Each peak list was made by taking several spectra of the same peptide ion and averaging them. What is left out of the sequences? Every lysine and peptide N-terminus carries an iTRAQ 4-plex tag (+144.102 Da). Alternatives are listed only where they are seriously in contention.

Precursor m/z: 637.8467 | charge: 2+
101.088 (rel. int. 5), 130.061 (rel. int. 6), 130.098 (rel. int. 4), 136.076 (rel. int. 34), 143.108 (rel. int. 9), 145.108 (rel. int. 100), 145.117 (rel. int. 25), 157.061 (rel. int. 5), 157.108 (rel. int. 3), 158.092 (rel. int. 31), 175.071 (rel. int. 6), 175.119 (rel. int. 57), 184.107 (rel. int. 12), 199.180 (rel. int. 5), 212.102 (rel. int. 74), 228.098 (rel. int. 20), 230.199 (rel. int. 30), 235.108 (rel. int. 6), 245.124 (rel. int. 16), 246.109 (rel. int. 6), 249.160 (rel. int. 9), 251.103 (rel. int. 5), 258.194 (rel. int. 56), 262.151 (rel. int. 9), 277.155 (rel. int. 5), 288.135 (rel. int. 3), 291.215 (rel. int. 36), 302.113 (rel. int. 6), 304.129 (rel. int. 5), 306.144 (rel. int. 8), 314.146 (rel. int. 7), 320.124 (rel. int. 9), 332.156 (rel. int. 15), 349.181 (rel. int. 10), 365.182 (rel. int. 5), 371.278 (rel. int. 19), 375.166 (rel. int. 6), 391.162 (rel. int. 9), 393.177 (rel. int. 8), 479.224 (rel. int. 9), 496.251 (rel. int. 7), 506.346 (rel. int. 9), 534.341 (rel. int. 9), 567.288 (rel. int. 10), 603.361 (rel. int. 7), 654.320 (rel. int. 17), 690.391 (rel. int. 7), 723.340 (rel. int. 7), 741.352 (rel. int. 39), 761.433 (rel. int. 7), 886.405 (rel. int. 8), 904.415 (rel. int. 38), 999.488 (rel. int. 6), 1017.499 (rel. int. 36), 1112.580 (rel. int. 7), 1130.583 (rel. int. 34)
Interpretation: LLYSSAFSSR
Probability: 0.99
Not ruled out: none in contention
Calculated mass: 1273.6788 Da; Cleavages seen: 9 of 9; Species: Arabidopsis thaliana
Assigned peaks: y1 +R 175.119, y2 +S 262.151, y3 +S 349.181, y4 +F 496.251, y5 +A 567.288, y6 +S 654.320, y7 +S 741.352, y8 +Y 904.415, y9 +L 1017.499, b1 +L 258.194, b2 +L 371.278, b3 +Y 534.341, y1-H2O 157.108, y1-NH3 158.092, y2-NH3 245.124, y3-NH3 332.156, y4-NH3 479.224, y7-H2O 723.340, y8-H2O 886.405, y9-H2O 999.488, b4-H2O 603.361, b5-H2O 690.391, b6-H2O 761.433, a1 230.199, a3 506.346, int(SS-H2O) 157.061, int(SS) 175.071, int(SSA-H2O) 228.098, int(FS) 235.108, int(SSA) 246.109, int(LY-CO) 249.160, int(YS) 251.103, int(LY) 277.155, int(SAF-H2O) 288.135, int(SAF) 306.144, int(SSAF) 393.177, imm(Y) 136.076, cleaved tag 145.108

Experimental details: Sample: Arabidopsis thaliana. Peptides were fragmented with HCD.